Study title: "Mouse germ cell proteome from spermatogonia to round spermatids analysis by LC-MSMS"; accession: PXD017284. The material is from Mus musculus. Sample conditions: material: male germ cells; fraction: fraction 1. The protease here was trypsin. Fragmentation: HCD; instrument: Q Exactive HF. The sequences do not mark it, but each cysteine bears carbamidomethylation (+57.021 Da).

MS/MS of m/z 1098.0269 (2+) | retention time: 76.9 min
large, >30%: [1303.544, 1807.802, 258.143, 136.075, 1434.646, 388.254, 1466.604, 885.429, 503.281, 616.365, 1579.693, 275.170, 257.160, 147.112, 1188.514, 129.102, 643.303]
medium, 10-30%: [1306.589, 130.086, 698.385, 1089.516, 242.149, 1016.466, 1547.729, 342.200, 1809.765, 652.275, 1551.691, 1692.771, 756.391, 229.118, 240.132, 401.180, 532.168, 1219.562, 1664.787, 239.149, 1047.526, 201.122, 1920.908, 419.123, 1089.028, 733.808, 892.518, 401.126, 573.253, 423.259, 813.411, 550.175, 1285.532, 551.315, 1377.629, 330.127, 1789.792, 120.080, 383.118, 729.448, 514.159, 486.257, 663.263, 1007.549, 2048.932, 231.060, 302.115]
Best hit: ERDLELEMGDDYILDLQK (prob. 99%)
Formula: C94H151N23O35S | Mass error: -3.2 ppm | Intensity explained: 75% | Cleavages seen: 13 of 17 | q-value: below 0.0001 | Observed mass: 2194.039 Da | Residues the ladder does not order: E1-D3, L4-E5, G9-D10
Identified fragments:
mz,ion
1303.54,b_11
1807.80,b_15
258.14,y_2-NH3
136.08,imm Y
388.25,y_3
1466.60,b_12
885.43,b_7
503.28,y_4
616.37,y_5
1579.69,b_13
275.17,y_2
257.16,y_2-H2O
147.11,y_1
1188.51,b_10
129.10,y_1-H2O
643.30,b_5
130.09,y_1-NH3
1089.52,prec-NH3++
242.15,LQ internal
1016.47,b_8
342.20,ILD internal
652.28,b_11++
1551.69,a_13
1692.77,b_14
756.39,b_6
229.12,DL internal
401.18,b_3
1664.79,y_14-NH3
201.12,DL-CO internal
419.12,MGDD internal
1089.03,prec-H2O++
733.81,b_12++
892.52,y_7
1285.53,b_11-H2O
1789.79,b_15-H2O
729.45,y_6
486.26,y_4-NH3
1007.55,y_8
2048.93,b_17
231.06,DD internal